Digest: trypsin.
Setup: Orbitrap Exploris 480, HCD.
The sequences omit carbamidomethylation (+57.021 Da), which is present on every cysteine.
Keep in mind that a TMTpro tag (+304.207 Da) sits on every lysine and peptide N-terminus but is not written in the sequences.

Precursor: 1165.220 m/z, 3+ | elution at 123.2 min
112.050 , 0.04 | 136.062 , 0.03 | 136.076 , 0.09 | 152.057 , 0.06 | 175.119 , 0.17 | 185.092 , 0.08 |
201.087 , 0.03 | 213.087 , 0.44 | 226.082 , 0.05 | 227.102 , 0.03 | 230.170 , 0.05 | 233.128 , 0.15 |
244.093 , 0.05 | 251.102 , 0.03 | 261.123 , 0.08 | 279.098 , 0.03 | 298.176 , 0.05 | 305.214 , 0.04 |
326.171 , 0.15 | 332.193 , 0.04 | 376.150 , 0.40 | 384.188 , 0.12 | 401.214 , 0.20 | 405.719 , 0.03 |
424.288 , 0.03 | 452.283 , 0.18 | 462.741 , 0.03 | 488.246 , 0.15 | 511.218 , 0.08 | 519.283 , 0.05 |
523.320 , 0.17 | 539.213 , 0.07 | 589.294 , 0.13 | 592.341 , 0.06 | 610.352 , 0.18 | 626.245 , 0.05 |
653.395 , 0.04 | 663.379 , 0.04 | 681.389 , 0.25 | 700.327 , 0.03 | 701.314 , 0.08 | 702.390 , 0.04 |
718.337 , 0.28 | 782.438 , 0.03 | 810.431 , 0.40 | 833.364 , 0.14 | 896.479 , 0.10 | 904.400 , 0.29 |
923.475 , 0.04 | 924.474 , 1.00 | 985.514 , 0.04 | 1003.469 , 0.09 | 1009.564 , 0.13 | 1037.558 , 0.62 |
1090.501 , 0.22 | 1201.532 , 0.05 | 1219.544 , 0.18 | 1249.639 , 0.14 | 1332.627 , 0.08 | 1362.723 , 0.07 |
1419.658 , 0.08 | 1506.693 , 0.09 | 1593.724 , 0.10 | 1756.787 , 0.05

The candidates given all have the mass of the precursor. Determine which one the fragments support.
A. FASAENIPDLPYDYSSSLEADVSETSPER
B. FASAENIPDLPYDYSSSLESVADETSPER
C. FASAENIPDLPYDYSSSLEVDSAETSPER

B fits best. Ion matches (b and y): 21 for A, 24 for B and 21 for C.

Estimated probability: 0.99
Explained peaks:
136.076 → Y immonium
175.119 → y1
185.092 → int(SP)
201.087 → int(AE)
213.087 → int(PD)
226.082 → int(EN-H2O)
227.102 → int(PE)
233.128 → int(PY-CO)
244.093 → int(EN)
251.102 → int(YS)
261.123 → int(PY)
279.098 → int(YD)
305.214 → tag ion
326.171 → int(IPD)
376.150 → int(PYD)
384.188 → y3-NH3
401.214 → y3
424.288 → a1
452.283 → b1
488.246 → y4
523.320 → b2
539.213 → int(PYDY)
589.294 → y5
592.341 → b3-H2O
610.352 → b3
626.245 → int(PYDYS)
653.395 → a4
663.379 → b4-H2O
681.389 → b4
700.327 → y6-H2O
701.314 → y6-NH3
718.337 → y6
782.438 → a5
810.431 → b5
833.364 → y7
896.479 → a6
904.400 → y8
924.474 → b6
1003.469 → y9
1009.564 → a7
1037.558 → b7
1090.501 → y10
1201.532 → y11-H2O
1219.544 → y11
1249.639 → b9
1332.627 → y12
1362.723 → b10
1419.658 → y13
1506.693 → y14
1593.724 → y15
1756.787 → y16